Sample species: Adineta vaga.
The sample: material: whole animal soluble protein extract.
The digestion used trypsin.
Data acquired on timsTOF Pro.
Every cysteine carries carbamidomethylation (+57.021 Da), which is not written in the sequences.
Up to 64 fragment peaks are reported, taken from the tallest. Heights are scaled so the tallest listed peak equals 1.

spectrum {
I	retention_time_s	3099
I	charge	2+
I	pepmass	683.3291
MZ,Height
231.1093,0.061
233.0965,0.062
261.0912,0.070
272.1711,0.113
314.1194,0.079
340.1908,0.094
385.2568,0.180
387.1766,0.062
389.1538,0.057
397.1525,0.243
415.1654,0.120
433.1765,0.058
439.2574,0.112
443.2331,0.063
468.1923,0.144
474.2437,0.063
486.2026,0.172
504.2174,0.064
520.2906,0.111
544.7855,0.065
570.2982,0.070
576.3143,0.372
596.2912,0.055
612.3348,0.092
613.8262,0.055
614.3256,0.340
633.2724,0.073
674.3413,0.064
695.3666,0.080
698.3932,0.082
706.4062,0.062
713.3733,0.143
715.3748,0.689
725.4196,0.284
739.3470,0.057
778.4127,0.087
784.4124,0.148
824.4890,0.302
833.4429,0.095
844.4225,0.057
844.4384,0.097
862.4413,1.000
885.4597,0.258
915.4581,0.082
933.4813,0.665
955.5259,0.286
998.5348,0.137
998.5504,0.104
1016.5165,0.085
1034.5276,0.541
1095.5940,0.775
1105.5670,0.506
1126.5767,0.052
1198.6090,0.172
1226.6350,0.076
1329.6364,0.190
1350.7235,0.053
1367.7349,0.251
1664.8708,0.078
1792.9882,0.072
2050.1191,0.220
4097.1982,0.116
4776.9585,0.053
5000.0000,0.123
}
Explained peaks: 272.1711 [y2]; 385.2568 [y3]; 614.3256 [y5]; 715.3748 [y6]; 862.4413 [y7]; 933.4813 [y8]; 1034.5276 [y9]; 1105.5670 [y10]; 261.0912 [b2]; 433.1765 [b4]; 504.2174 [b5]; 844.4384 [y7-H2O]; 1016.5165 [y9-H2O]; 314.1194 [b3-H2O]; 415.1654 [b4-H2O]; 486.2026 [b5-H2O]; 633.2724 [b6-H2O]; 233.0965 [a2]
Sequences that fit:
* EMATAFTNDIPR: near certain, 99%
Molecular formula: C58H92N16O20S
Theoretical neutral mass: 1364.6395 Da
Mass error: +3.1 ppm
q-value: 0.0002
Observed mass: 1364.644 Da
Order not shown by the fragments: E1-M2, N8-D9, P11-R12